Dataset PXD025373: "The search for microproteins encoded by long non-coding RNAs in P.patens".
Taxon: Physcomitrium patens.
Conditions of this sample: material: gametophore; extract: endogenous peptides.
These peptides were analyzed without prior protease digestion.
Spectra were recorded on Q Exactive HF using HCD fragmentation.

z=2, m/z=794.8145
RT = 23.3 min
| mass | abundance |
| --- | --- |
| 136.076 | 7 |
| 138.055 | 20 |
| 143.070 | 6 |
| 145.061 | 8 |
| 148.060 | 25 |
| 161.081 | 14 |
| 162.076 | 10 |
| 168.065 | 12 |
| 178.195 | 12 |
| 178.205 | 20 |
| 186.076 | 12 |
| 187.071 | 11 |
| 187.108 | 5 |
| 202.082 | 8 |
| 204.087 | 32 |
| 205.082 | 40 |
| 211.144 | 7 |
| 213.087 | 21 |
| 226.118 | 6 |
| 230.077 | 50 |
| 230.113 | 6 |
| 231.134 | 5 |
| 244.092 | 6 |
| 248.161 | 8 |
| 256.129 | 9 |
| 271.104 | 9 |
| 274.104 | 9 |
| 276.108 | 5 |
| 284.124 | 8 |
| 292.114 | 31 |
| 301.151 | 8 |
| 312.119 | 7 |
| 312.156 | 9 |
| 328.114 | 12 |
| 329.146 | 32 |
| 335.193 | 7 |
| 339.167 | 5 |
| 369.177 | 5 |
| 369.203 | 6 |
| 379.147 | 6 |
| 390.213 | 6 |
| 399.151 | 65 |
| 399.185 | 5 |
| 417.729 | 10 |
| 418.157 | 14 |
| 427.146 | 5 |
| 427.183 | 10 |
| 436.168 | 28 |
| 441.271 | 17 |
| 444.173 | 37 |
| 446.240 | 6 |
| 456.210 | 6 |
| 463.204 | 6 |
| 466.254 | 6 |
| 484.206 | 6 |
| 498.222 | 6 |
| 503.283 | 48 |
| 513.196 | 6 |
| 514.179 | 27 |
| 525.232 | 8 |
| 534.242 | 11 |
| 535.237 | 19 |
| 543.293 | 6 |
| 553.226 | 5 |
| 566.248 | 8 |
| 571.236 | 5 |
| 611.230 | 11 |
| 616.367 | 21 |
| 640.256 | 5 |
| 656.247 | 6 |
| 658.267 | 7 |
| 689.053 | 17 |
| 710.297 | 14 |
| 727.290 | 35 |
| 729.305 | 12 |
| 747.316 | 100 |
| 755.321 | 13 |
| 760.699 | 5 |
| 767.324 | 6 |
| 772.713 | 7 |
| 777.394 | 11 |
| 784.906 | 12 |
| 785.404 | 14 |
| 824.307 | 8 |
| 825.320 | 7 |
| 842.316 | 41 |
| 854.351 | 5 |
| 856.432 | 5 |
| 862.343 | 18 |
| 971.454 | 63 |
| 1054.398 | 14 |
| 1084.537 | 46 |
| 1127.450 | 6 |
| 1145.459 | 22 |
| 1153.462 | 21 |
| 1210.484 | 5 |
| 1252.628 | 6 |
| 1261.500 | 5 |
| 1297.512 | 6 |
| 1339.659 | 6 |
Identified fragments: 148.060: y1, 205.082: y2, 292.114: y3, 379.147: y4, 436.168: y5, 535.237: y6, 747.316: y8, 862.343: y9, 1145.459: y12, 230.077: b2, 329.146: b3, 444.173: b4, 656.247: b6, 727.290: b7, 842.316: b8, 1054.398: b10, 1153.462: b11, 1210.484: b12, 1297.512: b13, 187.071: y2-H2O, 274.104: y3-H2O, 418.157: y5-H2O, 729.305: y8-H2O, 1127.450: y12-H2O, 312.119: b3-NH3, 427.146: b4-NH3, 824.307: b8-H2O, 202.082: a2, 301.151: a3, 145.061: internal-GS, 213.087: internal-DP, 284.124: internal-PDA, 312.156: internal-VDP, 328.114: internal-DPD, 369.177: internal-PDVG, 399.151: internal-DPDA, 427.183: internal-DVDP, 456.210: internal-PDVGS, 611.230: internal-PDADPD
Candidates, best first:
#1 NDVDPDADPDVGSSGE (almost certain)
Mods: none
Chemical formula: C62H93N17O32
Precursor error: -1.8 ppm
Intensity explained: 53%